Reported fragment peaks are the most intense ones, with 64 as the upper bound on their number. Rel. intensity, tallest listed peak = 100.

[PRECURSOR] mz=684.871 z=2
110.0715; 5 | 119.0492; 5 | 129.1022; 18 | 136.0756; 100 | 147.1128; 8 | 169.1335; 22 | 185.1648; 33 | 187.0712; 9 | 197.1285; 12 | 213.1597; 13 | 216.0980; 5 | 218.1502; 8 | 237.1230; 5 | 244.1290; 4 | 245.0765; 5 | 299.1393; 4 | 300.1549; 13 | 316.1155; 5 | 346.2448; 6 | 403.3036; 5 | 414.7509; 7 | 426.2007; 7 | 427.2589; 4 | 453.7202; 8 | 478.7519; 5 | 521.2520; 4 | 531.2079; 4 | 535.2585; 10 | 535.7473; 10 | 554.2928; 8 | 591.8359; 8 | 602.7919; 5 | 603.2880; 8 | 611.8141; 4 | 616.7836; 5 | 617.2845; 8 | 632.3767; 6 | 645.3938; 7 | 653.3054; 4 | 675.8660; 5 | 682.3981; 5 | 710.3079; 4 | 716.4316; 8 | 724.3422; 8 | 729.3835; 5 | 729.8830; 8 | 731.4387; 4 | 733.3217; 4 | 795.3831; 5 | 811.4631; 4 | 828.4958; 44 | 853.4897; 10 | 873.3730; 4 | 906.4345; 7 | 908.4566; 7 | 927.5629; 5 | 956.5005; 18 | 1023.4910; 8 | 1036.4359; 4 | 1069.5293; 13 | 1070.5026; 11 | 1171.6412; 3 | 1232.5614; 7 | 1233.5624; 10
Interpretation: GEILCHAAIDKAK (prob. 0.99)
Modified residues: none
Elemental formula: C59H101N17O18S
Calculated mass: 1367.7231 Da
Bond coverage: 11 of 12
From protein: Transcriptional regulator, MarR family with acetyltransferase activity (Amuc_0834, B2UQD2)
Measured neutral mass: 1367.727 Da
Specificity: one end was not made by the enzyme
Order not shown by the fragments: G1-E2
Labelled peaks:
147.1128,y1 +K
218.1502,y2 +A
346.2448,y3 +K
645.3938,y6 +AID
716.4316,y7 +A
853.4897,y8 +H
956.5005,y9 +C
478.7519,y9++
591.8359,y11++ +IL
187.0712,b2 +GE
300.1549,b3 +I
653.3054,b6 +LCH
724.3422,b7 +A
795.3831,b8 +A
908.4566,b9 +I
1023.4910,b10 +D
611.8141,b12++ +KA
129.1022,y1-H2O
675.8660,p-H2O++
110.0715,immonium H

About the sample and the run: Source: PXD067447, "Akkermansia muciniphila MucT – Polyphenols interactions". Sample from Akkermansia muciniphila ATCC BAA-835. Recorded for this sample: strain: MucT (ATCC BAA-835); material: cells; medium: basal medium; treatment: vehicle control; time: 21 h. The sample was digested using trypsin. Spectra from Orbitrap Exploris 480, fragmentation method HCD.